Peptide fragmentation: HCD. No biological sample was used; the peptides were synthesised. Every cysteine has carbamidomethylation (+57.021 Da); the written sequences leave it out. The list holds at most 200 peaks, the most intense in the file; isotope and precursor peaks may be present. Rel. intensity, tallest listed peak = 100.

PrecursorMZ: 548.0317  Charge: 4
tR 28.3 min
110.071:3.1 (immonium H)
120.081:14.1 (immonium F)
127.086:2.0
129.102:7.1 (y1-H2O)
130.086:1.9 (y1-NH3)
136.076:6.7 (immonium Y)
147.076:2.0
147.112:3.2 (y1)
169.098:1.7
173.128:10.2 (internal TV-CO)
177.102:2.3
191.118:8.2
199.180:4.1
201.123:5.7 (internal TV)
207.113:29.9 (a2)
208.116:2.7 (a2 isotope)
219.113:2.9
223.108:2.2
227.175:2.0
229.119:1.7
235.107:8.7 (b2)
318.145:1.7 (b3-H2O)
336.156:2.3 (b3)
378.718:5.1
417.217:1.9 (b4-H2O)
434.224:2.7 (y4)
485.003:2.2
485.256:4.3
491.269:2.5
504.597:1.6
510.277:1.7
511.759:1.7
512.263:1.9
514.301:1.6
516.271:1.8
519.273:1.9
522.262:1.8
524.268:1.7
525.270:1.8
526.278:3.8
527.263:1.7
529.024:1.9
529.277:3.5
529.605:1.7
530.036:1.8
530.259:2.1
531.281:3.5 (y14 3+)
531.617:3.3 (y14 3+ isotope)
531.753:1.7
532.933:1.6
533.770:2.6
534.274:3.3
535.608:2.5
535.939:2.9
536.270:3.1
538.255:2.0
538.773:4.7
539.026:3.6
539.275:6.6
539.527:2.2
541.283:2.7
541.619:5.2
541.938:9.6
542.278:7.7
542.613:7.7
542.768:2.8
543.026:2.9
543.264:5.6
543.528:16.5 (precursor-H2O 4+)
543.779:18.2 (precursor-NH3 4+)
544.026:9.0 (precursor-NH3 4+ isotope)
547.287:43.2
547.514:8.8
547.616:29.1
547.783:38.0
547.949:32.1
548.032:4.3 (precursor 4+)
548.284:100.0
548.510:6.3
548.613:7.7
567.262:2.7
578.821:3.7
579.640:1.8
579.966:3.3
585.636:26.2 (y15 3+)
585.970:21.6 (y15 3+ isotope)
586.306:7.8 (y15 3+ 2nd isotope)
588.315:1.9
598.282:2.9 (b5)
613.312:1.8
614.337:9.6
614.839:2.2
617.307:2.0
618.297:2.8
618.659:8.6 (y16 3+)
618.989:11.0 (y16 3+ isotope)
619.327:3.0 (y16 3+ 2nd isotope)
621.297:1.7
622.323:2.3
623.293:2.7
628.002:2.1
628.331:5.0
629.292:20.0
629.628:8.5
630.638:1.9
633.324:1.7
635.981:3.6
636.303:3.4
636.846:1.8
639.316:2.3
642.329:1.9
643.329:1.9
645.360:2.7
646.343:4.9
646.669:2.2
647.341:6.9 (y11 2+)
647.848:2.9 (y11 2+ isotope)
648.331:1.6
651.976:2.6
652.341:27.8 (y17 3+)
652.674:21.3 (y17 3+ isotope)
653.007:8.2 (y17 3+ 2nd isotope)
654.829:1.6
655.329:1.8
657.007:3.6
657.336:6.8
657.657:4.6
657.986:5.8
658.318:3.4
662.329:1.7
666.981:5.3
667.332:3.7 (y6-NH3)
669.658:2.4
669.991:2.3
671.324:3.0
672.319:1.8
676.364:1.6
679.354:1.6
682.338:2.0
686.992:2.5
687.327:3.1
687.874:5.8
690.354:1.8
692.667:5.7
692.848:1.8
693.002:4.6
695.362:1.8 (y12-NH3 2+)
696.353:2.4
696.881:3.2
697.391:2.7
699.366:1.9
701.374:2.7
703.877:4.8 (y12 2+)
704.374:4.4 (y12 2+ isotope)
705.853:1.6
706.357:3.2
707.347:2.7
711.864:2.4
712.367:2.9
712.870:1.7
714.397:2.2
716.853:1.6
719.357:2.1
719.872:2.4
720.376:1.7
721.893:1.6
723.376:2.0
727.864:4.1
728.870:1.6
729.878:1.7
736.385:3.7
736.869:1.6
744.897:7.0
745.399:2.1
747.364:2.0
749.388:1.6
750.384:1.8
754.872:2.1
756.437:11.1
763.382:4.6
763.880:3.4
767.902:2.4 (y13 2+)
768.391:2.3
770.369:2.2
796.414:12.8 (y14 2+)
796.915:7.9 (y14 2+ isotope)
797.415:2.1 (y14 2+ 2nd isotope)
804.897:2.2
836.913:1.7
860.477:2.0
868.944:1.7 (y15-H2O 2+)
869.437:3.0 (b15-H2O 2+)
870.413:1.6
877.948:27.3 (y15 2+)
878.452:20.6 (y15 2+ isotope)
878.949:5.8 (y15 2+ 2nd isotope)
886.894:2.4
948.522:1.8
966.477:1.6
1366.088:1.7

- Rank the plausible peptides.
  SFTVYGQLTRHQSIHTGEK
Estimated probability: 0.99